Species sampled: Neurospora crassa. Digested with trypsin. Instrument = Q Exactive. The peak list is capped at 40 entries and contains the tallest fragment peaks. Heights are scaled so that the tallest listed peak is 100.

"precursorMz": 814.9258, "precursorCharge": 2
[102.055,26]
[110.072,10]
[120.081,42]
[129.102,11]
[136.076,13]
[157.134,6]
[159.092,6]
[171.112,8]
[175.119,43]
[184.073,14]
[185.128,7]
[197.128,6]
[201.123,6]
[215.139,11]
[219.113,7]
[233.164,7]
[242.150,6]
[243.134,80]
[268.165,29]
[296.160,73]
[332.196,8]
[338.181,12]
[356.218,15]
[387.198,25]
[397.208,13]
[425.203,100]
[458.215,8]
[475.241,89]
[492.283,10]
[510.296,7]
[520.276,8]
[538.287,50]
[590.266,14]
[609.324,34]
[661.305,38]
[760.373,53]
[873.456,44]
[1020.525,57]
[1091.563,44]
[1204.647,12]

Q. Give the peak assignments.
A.
* 175.119 = y1 +R
* 338.181 = y2 +Y
* 475.241 = y3 +H
* 590.266 = y4 +D
* 661.305 = y5 +A
* 760.373 = y6 +V
* 873.456 = y7 +L
* 1020.525 = y8 +F
* 1091.563 = y9 +A
* 1204.647 = y10 +L
* 296.160 = b3 +[-17.0265]-QAL
* 425.203 = b4 +E
* 538.287 = b5 +L
* 609.324 = b6 +A
* 458.215 = y3-NH3
* 520.276 = b5-H2O
* 268.165 = a3
* 397.208 = a4
* 510.296 = a5
* 157.134 = int AL-CO
* 171.112 = int VA
* 185.128 = int AL
* 215.139 = int LE-CO
* 219.113 = int AF
* 243.134 = int LE
* 332.196 = int LAF
* 356.218 = int LEL
* 102.055 = imm E
* 110.072 = imm H
* 120.081 = imm F
* 136.076 = imm Y

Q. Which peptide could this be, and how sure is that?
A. [-17.0265]-QALELAFLVADHYR [99%]